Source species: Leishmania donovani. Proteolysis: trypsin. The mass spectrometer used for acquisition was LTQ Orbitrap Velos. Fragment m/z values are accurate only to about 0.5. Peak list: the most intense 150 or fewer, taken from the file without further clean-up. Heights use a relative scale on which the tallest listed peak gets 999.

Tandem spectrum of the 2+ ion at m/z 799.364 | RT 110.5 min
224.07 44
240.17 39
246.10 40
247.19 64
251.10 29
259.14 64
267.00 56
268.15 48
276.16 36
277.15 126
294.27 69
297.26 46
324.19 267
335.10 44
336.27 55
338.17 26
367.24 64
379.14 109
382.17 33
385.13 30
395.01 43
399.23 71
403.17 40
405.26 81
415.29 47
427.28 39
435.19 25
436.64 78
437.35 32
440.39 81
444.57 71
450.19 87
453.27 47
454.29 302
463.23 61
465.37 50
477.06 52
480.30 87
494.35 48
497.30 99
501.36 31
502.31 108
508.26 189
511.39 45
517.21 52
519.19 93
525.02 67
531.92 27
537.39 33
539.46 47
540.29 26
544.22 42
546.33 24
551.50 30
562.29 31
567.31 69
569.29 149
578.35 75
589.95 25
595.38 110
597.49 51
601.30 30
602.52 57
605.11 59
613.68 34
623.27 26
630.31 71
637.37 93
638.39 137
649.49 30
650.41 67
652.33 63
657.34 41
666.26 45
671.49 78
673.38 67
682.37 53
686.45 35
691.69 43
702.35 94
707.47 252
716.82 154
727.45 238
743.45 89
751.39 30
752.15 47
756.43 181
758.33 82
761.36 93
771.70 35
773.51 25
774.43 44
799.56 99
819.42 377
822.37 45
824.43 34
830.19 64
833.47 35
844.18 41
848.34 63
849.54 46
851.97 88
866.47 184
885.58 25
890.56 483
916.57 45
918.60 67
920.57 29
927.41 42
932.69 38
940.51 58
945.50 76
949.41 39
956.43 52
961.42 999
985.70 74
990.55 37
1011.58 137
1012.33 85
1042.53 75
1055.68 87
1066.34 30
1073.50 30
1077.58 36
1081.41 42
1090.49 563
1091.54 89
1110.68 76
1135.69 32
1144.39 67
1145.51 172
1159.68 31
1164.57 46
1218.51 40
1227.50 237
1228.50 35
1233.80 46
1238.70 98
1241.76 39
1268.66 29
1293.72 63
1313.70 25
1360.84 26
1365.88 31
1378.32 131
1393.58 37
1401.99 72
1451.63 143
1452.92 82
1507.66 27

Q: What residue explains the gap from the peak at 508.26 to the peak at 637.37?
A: Spacing 129.11 -> glutamate (E), residue mass 129.04.

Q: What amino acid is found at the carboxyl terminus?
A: Lysine (K).

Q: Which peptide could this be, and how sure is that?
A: LAWHEAASYDC[Carbamidomethyl]FK (0.99)

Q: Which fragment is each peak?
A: y2-H2O (276.16), y2-NH3 (277.15), y2 (294.27), y3 (454.29), a4 (480.30), b4 (508.26), y4 (569.29), b5 (637.37), y11++ (707.47), b7-H2O (761.36), y6 (819.42), b8 (866.47), y7 (890.56), y8 (961.42), b9-H2O (1011.58), y9-NH3 (1073.50), y9 (1090.49), y9 13C (1091.54), y10 (1227.50), y10 13C (1228.50), b12 (1451.63)

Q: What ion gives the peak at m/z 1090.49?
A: You are looking at y9 at m/z 1090.49, which corresponds to the last 9 residues (EAASYDCFK), charge 1+.